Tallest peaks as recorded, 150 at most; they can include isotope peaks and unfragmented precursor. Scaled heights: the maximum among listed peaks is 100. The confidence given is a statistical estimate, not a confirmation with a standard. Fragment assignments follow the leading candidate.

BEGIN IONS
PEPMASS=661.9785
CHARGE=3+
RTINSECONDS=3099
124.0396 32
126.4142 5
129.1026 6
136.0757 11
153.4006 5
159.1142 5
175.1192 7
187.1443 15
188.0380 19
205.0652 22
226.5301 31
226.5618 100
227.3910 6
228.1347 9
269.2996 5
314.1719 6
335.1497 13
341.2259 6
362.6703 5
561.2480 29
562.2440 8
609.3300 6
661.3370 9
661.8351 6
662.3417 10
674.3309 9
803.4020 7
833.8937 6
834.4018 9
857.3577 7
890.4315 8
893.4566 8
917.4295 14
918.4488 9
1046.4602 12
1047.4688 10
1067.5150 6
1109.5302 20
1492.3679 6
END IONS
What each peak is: 175.1192 [y1 +R], 335.1497 [y2 +C(+57.02)], 561.2480 [y4 +PE], 674.3309 [y5 +L], 917.4295 [y7 +GW], 1046.4602 [y8 +E], 833.8937 [y13++], 890.4315 [y14++ +I], 205.0652 [b2 +GM(+15.99)], 1067.5150 [b9], 834.4018 [y13++ isotope], 1047.4688 [y8 isotope]
Proposed peptide: GM(+15.99)INIQQHEGWLPEC(+57.02)R, almost certain
Theoretical neutral mass: 1982.9091 Da
Mass error: +2.3 ppm
Backbone bonds with an ion: 8 of 15
Precursor neutral mass: 1982.914 Da
Residues the ladder does not order: G1-M2, N4-H8, G10-W11, P13-E14

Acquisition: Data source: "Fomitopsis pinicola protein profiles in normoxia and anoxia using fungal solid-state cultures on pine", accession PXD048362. Organism: Fomitopsis pinicola. Protease for the digest: trypsin. Mass spectrometer used: Orbitrap Exploris 480.